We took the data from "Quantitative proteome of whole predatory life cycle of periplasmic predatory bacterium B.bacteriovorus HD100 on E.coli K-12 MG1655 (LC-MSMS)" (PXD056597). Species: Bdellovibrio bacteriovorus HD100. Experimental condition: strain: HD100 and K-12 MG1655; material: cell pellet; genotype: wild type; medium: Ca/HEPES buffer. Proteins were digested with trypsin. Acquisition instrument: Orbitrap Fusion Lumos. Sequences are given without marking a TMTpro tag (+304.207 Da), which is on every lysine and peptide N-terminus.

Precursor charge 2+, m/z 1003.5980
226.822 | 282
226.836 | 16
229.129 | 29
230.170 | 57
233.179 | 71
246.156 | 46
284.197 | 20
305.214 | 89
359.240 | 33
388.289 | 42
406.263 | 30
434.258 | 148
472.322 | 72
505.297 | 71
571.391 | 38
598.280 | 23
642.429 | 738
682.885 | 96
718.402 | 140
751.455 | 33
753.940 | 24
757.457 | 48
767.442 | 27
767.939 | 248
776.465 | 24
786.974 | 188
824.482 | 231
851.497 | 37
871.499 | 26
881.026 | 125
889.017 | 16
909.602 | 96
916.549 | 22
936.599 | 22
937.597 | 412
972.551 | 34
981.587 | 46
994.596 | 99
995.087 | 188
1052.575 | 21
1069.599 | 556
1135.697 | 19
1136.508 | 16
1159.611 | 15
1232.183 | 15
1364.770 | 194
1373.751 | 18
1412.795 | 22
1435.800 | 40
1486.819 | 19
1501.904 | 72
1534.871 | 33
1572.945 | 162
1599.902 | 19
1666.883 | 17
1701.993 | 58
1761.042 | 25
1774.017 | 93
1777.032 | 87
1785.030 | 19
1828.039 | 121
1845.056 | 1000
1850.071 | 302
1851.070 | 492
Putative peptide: EAKPTNDAVLIAR (0.99)
Mods: only the fixed ones; Calculated monoisotopic mass: 2005.1817 Da; Precursor mass error: -0.1 ppm; Taxon: Bdellovibrio bacteriovorus; Measured neutral mass: 2005.181 Da; Order not fixed by the main ion series: none
Peak identities:
m/z 246.156: y2+ +AR
m/z 359.240: y3+ +I
m/z 472.322: y4+ +L
m/z 571.391: y5+ +V
m/z 642.429: y6+ +A
m/z 757.457: y7+ +D
m/z 871.499: y8+ +N
m/z 972.551: y9+ +T
m/z 1069.599: y10+ +P
m/z 1501.904: y11+ +K
m/z 751.455: y11++
m/z 1572.945: y12+ +A
m/z 786.974: y12++
m/z 434.258: b1+ +E
m/z 505.297: b2+ +A
m/z 937.597: b3+ +K
m/z 1135.697: b5+ +PT
m/z 1364.770: b7+ +ND
m/z 682.885: b7++
m/z 1435.800: b8+ +A
m/z 718.402: b8++
m/z 1534.871: b9+ +V
m/z 767.939: b9++
m/z 824.482: b10++ +L
m/z 1761.042: b11+ +I
m/z 881.026: b11++
m/z 916.549: b12++ +A
m/z 229.129: y2-NH3+
m/z 1052.575: y10-NH3+
m/z 406.263: a1+
m/z 909.602: a3+
m/z 994.596: precursor-H2O++
m/z 995.087: precursor-NH3++
m/z 284.197: AVL internal
m/z 598.280: PTNDAV internal
m/z 305.214: cleaved tag